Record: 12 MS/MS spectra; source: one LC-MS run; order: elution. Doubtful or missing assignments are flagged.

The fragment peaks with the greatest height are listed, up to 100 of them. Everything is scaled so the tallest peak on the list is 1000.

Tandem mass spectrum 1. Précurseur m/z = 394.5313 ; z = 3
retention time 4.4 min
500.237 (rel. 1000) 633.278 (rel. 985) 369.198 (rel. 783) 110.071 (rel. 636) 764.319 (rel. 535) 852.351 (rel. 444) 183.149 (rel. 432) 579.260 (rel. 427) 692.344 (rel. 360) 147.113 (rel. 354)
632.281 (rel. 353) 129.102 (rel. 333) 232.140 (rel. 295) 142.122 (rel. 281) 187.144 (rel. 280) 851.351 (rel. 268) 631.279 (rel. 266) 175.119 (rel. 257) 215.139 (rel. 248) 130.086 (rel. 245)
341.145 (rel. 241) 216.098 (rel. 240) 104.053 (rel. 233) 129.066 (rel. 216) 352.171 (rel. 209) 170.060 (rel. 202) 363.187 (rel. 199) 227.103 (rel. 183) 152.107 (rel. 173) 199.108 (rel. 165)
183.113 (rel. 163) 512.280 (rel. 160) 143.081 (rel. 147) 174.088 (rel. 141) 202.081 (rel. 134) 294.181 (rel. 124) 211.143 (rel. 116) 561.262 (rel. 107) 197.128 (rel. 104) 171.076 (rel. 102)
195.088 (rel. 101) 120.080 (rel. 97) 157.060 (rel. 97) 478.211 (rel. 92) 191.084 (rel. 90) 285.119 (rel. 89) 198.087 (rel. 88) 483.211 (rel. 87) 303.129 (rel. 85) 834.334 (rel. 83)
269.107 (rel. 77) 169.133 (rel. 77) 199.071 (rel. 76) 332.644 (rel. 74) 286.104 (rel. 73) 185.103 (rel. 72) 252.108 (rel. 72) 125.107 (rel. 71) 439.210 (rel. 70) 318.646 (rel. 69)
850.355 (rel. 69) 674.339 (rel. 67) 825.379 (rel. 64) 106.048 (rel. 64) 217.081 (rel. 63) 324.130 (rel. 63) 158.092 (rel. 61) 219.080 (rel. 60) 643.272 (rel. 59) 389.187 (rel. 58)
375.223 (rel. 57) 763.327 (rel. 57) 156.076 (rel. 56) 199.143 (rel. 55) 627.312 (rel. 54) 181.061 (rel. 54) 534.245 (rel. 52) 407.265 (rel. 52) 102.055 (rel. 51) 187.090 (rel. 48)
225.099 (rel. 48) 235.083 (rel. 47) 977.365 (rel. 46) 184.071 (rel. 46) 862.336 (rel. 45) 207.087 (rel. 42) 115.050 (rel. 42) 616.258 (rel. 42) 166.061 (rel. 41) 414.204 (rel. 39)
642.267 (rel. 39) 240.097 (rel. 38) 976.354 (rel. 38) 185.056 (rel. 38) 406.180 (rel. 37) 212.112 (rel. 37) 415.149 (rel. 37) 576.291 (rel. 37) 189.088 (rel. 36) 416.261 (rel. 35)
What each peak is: no assignments
First choice: no peptide assigned

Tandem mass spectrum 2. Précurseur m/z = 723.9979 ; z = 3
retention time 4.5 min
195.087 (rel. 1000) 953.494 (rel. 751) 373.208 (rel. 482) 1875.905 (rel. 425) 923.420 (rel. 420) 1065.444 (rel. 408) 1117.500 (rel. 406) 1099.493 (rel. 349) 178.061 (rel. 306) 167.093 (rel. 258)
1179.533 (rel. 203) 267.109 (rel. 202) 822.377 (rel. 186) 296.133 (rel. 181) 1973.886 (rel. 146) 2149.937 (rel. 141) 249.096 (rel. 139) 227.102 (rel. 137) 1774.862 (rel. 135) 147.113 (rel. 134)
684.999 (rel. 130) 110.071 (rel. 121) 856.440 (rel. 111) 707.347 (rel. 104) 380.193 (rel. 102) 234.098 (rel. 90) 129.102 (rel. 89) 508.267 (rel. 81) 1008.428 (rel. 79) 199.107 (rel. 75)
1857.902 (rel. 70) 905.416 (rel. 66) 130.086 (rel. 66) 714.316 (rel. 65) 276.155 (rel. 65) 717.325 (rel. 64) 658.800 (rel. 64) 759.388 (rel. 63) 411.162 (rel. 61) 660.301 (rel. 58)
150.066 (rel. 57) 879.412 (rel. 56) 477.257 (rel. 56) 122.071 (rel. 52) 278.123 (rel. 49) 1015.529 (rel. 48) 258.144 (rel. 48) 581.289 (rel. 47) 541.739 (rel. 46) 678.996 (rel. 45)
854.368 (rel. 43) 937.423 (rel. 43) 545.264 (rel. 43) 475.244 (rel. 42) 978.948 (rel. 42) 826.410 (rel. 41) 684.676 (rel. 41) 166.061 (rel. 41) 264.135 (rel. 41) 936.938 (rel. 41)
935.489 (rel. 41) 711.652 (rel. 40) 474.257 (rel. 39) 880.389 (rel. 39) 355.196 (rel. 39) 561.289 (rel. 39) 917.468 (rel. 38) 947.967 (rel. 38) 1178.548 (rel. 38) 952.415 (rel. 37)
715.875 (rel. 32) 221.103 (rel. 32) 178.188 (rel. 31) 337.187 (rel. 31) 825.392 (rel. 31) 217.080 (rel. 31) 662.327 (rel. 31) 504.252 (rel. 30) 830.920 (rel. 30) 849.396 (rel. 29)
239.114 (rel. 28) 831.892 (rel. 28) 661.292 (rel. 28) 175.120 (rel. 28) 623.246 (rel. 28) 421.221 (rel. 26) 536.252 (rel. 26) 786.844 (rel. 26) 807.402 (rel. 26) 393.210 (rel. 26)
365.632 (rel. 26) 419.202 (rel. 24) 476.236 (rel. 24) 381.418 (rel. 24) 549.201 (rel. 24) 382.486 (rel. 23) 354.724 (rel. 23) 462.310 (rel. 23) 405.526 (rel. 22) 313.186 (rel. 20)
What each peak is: no assignments
First choice: not identified

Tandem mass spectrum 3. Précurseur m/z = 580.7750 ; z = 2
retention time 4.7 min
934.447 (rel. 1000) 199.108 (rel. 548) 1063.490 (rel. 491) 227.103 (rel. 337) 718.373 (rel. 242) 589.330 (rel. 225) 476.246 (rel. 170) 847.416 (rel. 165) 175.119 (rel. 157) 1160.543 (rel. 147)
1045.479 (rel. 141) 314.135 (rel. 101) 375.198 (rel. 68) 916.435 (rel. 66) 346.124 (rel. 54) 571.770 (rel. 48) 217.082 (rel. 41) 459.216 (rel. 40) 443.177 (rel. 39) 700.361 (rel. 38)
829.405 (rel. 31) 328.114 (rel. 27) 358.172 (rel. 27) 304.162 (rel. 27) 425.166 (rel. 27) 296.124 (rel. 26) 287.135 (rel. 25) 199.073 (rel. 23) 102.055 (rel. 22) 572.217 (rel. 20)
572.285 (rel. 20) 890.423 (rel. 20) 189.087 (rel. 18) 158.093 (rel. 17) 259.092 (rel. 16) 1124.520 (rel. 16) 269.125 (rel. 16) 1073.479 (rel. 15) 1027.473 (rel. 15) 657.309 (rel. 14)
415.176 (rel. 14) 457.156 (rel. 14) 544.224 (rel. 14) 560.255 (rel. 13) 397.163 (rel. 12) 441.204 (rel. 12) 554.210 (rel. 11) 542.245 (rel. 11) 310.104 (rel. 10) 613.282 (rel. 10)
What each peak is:
* 102.055 = E immonium
* 158.093 = y1-NH3
* 175.119 = y1
* 189.087 = internal-ES-CO
* 199.073 = internal-ES-H2O
* 199.108 = a2
* 217.082 = internal-ES
* 227.103 = b2
* 259.092 = internal-EE
* 287.135 = y2-NH3
* 296.124 = b3-H2O
* 304.162 = y2
* 314.135 = b3
* 328.114 = internal-ESE-H2O
* 346.124 = internal-ESE
* 358.172 = y3-NH3
* 375.198 = y3
* 425.166 = b4-H2O
* 443.177 = b4
* 459.216 = y4-NH3
* 476.246 = y4
* 544.224 = a5
* 554.210 = b5-H2O
* 571.770 = precursor-H2O^2
* 572.217 = b5
* 589.330 = y5
* 700.361 = y6-H2O
* 718.373 = y6
* 829.405 = y7-H2O
* 847.416 = y7
* 916.435 = y8-H2O
* 934.447 = y8
* 1045.479 = y9-H2O
* 1063.490 = y9
* 1160.543 = precursor
First choice: PESEELTAER
How sure: 90%

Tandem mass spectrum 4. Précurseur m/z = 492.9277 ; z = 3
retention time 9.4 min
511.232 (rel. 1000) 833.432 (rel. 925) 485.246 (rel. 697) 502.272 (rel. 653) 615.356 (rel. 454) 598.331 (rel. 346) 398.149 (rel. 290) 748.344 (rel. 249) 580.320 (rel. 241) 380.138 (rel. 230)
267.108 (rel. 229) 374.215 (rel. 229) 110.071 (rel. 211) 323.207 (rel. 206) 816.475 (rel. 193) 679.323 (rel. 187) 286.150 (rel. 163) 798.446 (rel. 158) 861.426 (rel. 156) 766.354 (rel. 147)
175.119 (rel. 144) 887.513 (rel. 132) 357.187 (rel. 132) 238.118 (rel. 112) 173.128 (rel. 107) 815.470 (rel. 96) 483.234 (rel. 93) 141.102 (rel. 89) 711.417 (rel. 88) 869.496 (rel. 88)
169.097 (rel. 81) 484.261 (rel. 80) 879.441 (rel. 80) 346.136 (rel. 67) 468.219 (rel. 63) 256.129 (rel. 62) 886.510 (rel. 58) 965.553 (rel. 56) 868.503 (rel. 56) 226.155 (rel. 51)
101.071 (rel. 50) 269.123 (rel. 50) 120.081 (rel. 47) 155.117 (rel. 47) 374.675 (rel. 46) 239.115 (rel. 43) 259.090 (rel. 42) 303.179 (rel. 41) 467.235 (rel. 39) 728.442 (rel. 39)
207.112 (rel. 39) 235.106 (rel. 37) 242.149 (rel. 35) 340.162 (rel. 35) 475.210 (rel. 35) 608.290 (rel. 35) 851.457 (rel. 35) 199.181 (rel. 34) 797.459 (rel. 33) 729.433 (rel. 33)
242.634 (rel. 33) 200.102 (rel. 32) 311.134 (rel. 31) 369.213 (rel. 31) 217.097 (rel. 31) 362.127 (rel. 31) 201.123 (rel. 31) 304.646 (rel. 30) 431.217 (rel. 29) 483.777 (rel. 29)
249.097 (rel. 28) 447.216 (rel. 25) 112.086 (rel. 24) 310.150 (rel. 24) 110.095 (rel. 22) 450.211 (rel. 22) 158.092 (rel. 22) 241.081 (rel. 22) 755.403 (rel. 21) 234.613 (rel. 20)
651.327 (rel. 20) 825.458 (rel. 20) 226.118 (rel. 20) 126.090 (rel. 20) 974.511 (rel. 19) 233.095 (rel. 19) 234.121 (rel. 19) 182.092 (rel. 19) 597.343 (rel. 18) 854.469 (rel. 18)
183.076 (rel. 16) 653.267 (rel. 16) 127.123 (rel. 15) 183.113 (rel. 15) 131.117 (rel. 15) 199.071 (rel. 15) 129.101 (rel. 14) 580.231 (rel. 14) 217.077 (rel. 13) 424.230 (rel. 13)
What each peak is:
* 112.086 = R-NH3 immonium
* 120.081 = F immonium
* 158.092 = y1-NH3
* 175.119 = y1
* 234.613 = y3-NH3^2
* 340.162 = b5^2
* 374.675 = b6-H2O^2
* 431.217 = b7-H2O^2
* 468.219 = y3-NH3
* 485.246 = y3
* 580.320 = y4-H2O
* 598.331 = y4
* 651.327 = a5
* 679.323 = b5
* 711.417 = y5
* 748.344 = b6-H2O
* 766.354 = b6
* 798.446 = y6
* 861.426 = b7-H2O
* 879.441 = b7
* 974.511 = b8-H2O
First choice: M(ox)IRDFSILFYR
How sure: 80%

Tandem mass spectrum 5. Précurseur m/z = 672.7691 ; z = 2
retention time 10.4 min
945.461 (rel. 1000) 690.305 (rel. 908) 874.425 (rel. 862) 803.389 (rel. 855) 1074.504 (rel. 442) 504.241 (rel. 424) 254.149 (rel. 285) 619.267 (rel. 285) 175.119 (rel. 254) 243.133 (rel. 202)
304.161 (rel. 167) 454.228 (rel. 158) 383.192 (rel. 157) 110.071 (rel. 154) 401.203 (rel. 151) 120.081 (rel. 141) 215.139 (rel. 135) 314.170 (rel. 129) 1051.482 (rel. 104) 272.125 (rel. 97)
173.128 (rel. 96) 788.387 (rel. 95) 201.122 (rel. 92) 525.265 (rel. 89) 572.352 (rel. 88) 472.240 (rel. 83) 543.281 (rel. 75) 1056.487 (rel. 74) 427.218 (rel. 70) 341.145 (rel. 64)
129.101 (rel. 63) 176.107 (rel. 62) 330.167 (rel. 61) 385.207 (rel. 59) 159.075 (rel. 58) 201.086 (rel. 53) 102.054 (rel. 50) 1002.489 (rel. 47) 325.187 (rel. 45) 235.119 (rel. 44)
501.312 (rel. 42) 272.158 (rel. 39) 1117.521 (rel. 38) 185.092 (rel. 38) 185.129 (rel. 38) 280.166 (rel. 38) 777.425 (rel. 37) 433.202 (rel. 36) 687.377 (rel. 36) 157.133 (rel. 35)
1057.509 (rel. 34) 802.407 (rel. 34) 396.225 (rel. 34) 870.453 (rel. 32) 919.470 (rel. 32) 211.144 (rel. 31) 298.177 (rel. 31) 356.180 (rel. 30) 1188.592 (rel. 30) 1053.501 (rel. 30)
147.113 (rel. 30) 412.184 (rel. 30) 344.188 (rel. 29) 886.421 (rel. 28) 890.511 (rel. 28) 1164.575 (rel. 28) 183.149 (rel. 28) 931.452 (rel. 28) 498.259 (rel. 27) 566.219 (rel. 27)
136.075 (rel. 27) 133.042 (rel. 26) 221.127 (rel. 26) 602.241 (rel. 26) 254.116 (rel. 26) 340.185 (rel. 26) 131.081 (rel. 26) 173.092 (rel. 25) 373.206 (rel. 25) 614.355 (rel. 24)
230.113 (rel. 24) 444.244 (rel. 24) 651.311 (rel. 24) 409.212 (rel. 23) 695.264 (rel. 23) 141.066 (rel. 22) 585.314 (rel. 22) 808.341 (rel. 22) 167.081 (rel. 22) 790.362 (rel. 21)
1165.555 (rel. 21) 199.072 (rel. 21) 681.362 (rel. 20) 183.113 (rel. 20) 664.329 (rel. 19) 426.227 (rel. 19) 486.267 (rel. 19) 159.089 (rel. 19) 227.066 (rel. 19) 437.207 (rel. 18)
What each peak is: no assignments
First choice: unknown

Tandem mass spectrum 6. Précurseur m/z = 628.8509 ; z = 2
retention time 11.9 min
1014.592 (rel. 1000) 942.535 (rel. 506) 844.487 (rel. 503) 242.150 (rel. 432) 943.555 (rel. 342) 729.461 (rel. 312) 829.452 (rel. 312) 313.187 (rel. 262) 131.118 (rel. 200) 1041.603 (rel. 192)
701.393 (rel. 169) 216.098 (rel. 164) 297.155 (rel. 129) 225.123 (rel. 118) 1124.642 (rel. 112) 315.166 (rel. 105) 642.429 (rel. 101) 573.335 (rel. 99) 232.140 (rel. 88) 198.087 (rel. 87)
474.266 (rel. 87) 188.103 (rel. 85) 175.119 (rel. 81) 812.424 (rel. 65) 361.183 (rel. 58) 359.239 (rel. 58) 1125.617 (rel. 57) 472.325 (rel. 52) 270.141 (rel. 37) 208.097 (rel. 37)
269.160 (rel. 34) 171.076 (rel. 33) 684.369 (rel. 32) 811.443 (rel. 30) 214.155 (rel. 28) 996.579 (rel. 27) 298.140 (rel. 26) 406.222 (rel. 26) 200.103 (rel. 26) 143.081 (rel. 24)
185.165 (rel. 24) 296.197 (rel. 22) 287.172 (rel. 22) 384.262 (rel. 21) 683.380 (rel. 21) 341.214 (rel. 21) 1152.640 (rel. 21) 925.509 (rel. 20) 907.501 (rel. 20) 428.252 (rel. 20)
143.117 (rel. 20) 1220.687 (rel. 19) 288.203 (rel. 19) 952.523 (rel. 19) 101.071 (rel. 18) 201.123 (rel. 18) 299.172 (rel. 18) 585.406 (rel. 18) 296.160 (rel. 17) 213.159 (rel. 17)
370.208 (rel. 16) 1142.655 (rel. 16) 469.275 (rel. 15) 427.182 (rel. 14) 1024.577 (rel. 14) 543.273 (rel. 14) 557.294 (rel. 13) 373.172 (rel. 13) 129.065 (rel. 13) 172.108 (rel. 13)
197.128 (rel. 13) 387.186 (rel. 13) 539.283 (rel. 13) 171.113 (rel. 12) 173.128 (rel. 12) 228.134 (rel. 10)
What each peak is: no assignments
First choice: unknown
Seems to contain ions of: LQAVDSGLIALR/2 at m/z 628.37, with y1 175.119, b2 242.150, y2 288.203, b3 313.187, y3 359.239, y4 472.325, y5 585.406, y6 642.429, y7 729.461, y8 844.487, y9 943.555, y10 1014.592, y11 1142.655

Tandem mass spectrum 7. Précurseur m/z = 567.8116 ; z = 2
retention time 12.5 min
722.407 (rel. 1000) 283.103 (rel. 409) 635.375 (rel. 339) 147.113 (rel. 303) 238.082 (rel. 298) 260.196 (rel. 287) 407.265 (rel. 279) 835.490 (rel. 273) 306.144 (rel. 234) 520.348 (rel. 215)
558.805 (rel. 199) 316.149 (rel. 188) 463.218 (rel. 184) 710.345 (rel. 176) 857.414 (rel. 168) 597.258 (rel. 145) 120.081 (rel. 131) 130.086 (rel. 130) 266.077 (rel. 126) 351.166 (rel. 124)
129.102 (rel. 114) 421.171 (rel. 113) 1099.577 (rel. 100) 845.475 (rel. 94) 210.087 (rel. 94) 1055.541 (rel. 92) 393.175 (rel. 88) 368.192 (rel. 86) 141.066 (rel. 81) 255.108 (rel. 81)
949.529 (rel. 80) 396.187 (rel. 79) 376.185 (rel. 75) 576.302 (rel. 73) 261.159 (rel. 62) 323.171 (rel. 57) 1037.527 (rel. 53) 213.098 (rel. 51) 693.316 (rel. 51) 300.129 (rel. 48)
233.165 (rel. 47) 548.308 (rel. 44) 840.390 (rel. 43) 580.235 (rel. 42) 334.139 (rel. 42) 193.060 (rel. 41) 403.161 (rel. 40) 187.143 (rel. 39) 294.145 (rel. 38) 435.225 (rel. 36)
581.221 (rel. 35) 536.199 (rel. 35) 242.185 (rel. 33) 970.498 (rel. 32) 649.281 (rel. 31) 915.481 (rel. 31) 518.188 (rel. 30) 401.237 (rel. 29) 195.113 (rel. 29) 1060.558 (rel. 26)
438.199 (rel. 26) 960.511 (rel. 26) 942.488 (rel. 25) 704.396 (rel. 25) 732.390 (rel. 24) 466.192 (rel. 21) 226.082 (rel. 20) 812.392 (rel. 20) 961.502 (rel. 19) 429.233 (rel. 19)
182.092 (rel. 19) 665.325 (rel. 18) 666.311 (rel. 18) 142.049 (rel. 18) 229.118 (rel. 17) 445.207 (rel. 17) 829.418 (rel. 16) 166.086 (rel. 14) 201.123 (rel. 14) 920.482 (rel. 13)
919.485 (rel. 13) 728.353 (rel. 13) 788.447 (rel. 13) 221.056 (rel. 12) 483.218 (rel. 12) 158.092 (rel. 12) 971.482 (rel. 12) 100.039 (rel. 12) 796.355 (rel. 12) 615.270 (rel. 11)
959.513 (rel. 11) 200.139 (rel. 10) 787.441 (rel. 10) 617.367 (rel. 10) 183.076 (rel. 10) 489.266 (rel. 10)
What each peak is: no assignments
First choice: no reliable match

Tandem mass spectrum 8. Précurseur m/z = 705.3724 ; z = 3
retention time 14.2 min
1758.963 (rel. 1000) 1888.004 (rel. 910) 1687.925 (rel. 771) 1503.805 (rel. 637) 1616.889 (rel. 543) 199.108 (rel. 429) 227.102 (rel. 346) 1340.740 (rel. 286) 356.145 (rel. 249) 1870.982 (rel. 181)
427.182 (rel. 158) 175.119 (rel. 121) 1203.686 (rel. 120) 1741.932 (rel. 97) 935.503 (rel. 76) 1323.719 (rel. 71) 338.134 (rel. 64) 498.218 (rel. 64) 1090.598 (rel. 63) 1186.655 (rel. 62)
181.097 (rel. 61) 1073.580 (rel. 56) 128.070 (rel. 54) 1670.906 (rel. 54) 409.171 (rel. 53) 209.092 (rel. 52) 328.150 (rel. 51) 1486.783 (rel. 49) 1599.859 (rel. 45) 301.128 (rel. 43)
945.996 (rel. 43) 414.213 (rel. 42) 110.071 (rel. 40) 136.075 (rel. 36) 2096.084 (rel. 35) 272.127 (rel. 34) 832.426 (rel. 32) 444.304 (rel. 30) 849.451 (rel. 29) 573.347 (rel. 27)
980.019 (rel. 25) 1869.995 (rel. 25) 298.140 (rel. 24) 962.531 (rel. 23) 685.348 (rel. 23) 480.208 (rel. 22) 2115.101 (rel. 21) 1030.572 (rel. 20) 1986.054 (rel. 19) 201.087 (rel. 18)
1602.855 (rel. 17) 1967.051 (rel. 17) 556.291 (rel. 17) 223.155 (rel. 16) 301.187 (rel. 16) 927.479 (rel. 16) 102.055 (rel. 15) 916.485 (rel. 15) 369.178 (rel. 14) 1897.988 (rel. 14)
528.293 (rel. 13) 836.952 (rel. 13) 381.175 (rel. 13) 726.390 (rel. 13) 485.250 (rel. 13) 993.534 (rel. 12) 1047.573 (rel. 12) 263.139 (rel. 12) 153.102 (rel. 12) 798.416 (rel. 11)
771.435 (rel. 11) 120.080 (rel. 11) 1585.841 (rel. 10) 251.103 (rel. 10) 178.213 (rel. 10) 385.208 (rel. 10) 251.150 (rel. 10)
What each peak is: no assignments
First choice: unidentified

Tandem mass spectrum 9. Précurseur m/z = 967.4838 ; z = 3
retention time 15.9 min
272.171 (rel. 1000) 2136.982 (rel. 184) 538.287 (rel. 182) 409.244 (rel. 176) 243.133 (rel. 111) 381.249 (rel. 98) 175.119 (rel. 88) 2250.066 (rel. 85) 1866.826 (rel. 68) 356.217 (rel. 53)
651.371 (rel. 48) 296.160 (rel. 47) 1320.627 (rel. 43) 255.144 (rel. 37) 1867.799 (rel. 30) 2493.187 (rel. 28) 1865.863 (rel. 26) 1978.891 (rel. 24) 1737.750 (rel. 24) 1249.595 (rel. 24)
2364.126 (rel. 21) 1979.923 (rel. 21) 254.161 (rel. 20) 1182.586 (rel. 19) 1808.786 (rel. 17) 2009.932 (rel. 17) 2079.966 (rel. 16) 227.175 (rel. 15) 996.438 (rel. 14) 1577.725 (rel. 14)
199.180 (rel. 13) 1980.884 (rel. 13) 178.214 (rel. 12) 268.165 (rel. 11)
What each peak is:
* 175.119 = y1
* 199.180 = internal-LL-CO
* 227.175 = internal-LL
* 243.133 = internal-LE
* 254.161 = y2-H2O
* 255.144 = y2-NH3
* 268.165 = a3
* 272.171 = y2
* 296.160 = b3
* 356.217 = internal-LLE
* 381.249 = a4
* 409.244 = b4
* 538.287 = b5
* 651.371 = b6
* 1249.595 = y11-H2O
* 2079.966 = y18
* 2136.982 = y19
* 2250.066 = y20
First choice: (pyro)-QALLELLGAC(cam)QEAPRPHLGEFEADPR
How sure: 90%

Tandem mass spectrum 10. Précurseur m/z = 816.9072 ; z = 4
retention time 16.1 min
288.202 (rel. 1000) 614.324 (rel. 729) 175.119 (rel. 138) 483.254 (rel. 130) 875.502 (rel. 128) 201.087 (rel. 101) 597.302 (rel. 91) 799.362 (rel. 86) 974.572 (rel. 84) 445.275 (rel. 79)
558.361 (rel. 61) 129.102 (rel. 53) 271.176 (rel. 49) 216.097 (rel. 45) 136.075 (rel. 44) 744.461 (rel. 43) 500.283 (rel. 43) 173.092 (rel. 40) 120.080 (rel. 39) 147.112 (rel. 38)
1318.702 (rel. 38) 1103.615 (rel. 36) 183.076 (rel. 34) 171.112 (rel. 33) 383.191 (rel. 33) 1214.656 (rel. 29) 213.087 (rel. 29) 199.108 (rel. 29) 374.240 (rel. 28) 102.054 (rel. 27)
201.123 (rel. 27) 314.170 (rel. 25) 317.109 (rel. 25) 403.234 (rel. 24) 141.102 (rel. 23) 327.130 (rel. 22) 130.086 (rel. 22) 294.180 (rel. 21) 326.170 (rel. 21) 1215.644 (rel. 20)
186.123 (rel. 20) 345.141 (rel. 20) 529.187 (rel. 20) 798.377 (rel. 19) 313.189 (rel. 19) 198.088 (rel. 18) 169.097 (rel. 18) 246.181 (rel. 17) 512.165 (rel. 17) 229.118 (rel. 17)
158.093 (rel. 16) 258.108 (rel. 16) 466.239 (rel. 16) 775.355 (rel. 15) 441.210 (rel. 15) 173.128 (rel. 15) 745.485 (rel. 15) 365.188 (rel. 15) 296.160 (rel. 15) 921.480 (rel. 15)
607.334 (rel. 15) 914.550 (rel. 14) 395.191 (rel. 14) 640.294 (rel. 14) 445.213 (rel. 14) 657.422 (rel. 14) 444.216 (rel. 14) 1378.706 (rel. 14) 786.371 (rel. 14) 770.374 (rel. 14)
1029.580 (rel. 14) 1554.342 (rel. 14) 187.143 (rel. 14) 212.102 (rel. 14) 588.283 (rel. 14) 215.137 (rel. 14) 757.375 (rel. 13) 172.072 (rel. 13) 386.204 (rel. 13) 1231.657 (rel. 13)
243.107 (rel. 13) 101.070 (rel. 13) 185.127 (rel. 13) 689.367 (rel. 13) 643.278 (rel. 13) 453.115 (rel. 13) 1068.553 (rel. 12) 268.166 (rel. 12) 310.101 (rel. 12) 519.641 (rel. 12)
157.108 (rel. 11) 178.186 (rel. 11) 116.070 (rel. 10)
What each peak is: no assignments
First choice: none found
Seems to contain ions of: EALSQEVMSVIAQVK/2 at m/z 816.44, with y1 147.112, b2 201.087, y2 246.181, b3 314.170, y3 374.240, y4 445.275, y5 558.361, y7 744.461, b7 757.375, y8 875.502, y9 974.572, y10 1103.615, y12 1318.702

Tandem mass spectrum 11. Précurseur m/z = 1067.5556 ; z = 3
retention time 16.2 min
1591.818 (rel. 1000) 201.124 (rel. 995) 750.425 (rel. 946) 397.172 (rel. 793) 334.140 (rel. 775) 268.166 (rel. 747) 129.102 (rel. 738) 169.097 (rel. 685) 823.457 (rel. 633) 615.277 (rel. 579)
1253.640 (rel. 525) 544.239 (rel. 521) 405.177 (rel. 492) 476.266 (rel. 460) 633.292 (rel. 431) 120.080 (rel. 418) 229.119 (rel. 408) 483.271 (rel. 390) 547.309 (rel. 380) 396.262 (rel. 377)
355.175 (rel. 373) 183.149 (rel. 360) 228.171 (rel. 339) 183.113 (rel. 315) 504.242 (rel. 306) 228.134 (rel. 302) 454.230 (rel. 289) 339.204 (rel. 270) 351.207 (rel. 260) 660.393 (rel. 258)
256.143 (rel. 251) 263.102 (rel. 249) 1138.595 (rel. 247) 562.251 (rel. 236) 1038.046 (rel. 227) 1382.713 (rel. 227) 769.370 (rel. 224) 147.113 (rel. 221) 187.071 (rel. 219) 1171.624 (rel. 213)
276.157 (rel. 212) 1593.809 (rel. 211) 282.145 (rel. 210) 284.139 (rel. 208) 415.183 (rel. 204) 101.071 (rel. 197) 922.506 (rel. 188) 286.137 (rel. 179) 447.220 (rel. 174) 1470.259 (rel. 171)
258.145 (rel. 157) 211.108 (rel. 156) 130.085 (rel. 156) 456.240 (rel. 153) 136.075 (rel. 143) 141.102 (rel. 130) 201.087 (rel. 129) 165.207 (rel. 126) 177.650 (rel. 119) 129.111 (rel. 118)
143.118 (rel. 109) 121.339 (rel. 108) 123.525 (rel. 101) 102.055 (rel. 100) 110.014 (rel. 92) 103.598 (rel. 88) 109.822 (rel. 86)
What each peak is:
* 101.071 = Q immonium
* 102.055 = a1
* 120.080 = F immonium
* 129.102 = y1-H2O
* 130.085 = y1-NH3
* 136.075 = Y immonium
* 141.102 = internal-PA-CO
* 147.113 = y1
* 169.097 = internal-PA
* 187.071 = internal-AD
* 201.124 = a2
* 211.108 = b2-H2O
* 228.134 = internal-VQ
* 228.171 = internal-VK
* 229.119 = b2
* 256.143 = internal-PW-CO
* 258.145 = y2-H2O
* 263.102 = internal-DF
* 268.166 = internal-PAV
* 276.157 = y2
* 282.145 = b3-H2O
* 284.139 = internal-PW
* 334.140 = internal-ADF
* 339.204 = internal-PLQ
* 355.175 = internal-PWA
* 396.262 = internal-PAVK
* 397.172 = b4-H2O
* 405.177 = internal-ADFA
* 415.183 = b4
* 454.230 = internal-PLQD
* 476.266 = y4
* 483.271 = internal-KPWA
* 544.239 = b5-H2O
* 547.309 = y5
* 562.251 = b5
* 615.277 = b6-H2O
* 633.292 = b6
* 660.393 = y6
* 823.457 = y7
* 1138.595 = y10
* 1253.640 = y11
* 1591.818 = y14
First choice: EVADFAVQPAVKPWAPLQDSEVYLASLEK
How sure: 99%

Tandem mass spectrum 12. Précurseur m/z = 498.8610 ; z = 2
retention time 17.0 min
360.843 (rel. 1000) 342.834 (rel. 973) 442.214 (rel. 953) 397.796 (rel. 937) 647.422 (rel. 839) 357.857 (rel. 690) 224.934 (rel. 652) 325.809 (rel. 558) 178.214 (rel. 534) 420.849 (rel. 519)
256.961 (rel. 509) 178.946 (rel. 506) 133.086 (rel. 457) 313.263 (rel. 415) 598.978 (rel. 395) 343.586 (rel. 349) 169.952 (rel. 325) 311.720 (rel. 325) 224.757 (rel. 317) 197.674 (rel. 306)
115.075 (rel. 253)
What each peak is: no assignments
First choice: unassigned

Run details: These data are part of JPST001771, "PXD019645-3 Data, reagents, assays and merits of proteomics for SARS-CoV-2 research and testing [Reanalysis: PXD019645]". Proteolysis was carried out with trypsin. The instrument used was Orbitrap Fusion Lumos.